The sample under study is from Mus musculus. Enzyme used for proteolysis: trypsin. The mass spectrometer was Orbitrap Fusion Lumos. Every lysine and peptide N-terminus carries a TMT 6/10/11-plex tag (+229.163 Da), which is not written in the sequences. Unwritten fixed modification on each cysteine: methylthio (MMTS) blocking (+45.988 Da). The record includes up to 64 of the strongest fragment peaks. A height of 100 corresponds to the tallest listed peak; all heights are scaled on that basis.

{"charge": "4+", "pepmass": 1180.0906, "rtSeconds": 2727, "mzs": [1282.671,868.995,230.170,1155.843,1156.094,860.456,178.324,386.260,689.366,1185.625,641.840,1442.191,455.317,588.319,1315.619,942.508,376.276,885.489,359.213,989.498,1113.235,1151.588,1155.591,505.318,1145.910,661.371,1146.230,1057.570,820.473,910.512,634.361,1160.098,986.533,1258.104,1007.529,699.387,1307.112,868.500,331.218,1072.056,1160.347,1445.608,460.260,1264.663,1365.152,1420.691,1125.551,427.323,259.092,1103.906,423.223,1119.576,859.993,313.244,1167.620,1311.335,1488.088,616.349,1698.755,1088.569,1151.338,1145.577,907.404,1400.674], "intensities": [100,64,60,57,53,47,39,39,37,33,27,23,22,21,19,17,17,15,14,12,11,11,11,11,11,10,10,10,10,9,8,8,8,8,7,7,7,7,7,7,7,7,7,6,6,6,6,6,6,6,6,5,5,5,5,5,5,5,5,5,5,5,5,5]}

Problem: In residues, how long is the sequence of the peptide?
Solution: Residue count: 33.

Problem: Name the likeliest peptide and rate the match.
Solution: ETQTPVTAQPKEDEEEEDDVAT[Phospho]PKPPVEPEEEK (prob. 99%)

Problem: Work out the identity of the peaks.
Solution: 230.170 tag ion | 259.092 int(EE) | 331.218 a1 | 359.213 b1 | 376.276 y1 | 423.223 int(PPVE) | 427.323 int(PK-CO) | 455.317 int(PK) | 460.260 b2 | 505.318 y2 | 588.319 b3 | 616.349 y3-H2O | 634.361 y3 | 641.840 y9^2 | 661.371 a4 | 689.366 b4 | 699.387 int(PKED) | 820.473 b11^2 | 859.993 y11-H2O^2 | 860.456 y5 | 868.995 y11^2 | 885.489 b6 | 910.512 y12-H3PO4^2 | 942.508 b13^2 | 986.533 b7 | 989.498 y6 | 1057.570 b8 | 1088.569 y7 | 1155.591 precursor-H3PO4^4 | 1155.843 precursor-H3PO4^4 isotope | 1156.094 precursor-H3PO4^4 2nd isotope | 1167.620 b9-H2O | 1185.625 b9 | 1258.104 b18^2 | 1264.663 b10-H2O | 1307.112 b19-NH3^2 | 1315.619 b19^2 | 1365.152 b20^2 | 1400.674 b21^2 | 1442.191 b22-H3PO4^2

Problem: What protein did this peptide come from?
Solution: Cytoplasmic dynein 1 intermediate chain 2 (Dync1i2, O88487), residues 133 to 165.

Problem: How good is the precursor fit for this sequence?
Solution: Calculated m/z: 1180.0883; error: +1.9 ppm.

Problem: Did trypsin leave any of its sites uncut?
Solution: 1 in total, after K11.